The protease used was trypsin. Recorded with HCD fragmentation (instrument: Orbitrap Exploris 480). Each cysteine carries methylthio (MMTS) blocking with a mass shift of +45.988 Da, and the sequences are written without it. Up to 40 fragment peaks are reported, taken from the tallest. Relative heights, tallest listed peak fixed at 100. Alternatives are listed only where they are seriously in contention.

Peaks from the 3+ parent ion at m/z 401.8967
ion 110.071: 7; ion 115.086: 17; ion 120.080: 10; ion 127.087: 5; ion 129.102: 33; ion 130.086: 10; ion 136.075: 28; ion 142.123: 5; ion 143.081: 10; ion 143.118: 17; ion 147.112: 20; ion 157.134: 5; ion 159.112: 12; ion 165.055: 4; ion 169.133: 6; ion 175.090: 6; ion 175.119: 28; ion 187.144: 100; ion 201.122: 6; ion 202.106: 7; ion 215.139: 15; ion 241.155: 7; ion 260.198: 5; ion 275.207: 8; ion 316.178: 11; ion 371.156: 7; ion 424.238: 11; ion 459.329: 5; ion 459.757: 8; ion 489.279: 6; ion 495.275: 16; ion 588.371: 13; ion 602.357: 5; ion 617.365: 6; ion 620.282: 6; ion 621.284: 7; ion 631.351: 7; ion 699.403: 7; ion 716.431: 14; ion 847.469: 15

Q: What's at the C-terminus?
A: K (lysine).

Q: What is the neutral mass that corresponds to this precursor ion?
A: Applying (m/z − 1.00728) × 3 yields 1202.668 Da.

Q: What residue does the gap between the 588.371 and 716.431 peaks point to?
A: Delta = 128.060; match: glutamine (Q) (residue mass 128.059).

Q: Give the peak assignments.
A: 147.11: y(1) | 275.21: y(2) | 459.33: y(4) | 588.37: y(5) | 716.43: y(6) | 847.47: y(7) | 424.24: y(7)(2+) | 459.76: y(8)(2+) | 495.28: y(9)(2+) | 215.14: b(2) | 129.10: y(1)-18 | 130.09: y(1)-17 | 699.40: y(6)-17 | 187.14: a(2) | 115.09: AA-28 internal | 143.08: AA internal

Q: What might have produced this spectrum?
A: TIAAMQEALKK, probability 0.99

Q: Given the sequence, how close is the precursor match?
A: Compared with the calculated m/z (401.8970), the error amounts to -0.8 ppm.

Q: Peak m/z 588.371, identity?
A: What appears at m/z 588.371 is y(5), namely the last 5 residues (EALKK), charge 1+.